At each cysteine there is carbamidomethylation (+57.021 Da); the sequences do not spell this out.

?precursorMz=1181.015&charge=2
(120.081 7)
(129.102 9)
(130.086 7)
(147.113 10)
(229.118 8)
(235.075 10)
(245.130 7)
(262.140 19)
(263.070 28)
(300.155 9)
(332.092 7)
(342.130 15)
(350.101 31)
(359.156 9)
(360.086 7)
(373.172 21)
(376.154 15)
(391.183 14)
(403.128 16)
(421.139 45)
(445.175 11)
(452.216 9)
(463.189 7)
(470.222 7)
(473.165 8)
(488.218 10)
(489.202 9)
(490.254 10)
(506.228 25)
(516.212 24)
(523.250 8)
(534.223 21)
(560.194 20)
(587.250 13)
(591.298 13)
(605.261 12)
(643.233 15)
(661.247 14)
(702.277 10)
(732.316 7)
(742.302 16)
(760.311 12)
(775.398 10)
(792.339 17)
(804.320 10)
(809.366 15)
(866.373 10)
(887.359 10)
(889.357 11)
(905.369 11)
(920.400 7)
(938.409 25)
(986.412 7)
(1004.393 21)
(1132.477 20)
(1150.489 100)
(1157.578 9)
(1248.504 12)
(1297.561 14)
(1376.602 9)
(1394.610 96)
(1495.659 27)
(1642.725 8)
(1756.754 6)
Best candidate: ASM[+15.9949]DLANFTPFPDEW[+31.9898]TVEDK
Confidence in the match: highly likely, 90%
Lower-ranked matches: -
Chemical formula: C104H149N23O38S | Theoretical neutral mass: 2360.0155 Da | Matched intensity: 79% | Backbone bonds with an ion: 15 of 19 | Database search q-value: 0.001
Assigned peaks: 120.081 Imm-F, 129.102 y1-H2O, 130.086 y1-NH3, 147.113 y1, 229.118 DL internal, 235.075 SM[+15.9949] internal, 245.130 PF internal, 262.140 y2, 263.070 M[+15.9949]D internal, 300.155 DLA internal, 332.092 SM[+15.9949]D-H2O internal, 342.130 PDE internal, 350.101 SM[+15.9949]D internal, 373.172 y3-H2O, 376.154 M[+15.9949]DL internal, 391.183 y3, 403.128 b4-H2O, 421.139 b4, 463.189 SM[+15.9949]DL internal, 470.222 b5-CH4SO, 489.202 FPDE internal, 490.254 y4, 506.228 a5, 516.212 b5-H2O, 534.223 b5, 587.250 b6-H2O, 591.298 y5, 605.261 b6, 661.247 PDEW[+31.9898]T internal, 702.277 b7-NH3, 760.311 PDEW[+31.9898]TV internal, 792.339 y6-NH3, 804.320 PFPDEW[+31.9898] internal, 809.366 y6, 866.373 b8, 920.400 y7-H2O, 938.409 y7, 1132.477 y9-H2O, 1150.489 y9, 1297.561 y10, 1376.602 y11-H2O, 1394.610 y11, 1495.659 y12, 1642.725 y13

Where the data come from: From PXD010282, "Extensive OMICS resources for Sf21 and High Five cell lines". Species listed for the study: Spodoptera frugiperda and Trichoplusia ni. Conditions of this sample: strain: Sf21; material: cells; extract: tryptic peptides, high pH reversed-phase prefractionated; method: MaxQuant Andromeda peak list, HCD FTMS. Digestion was done with trypsin. The software merged each recognised isotope cluster into one peak at charge 1.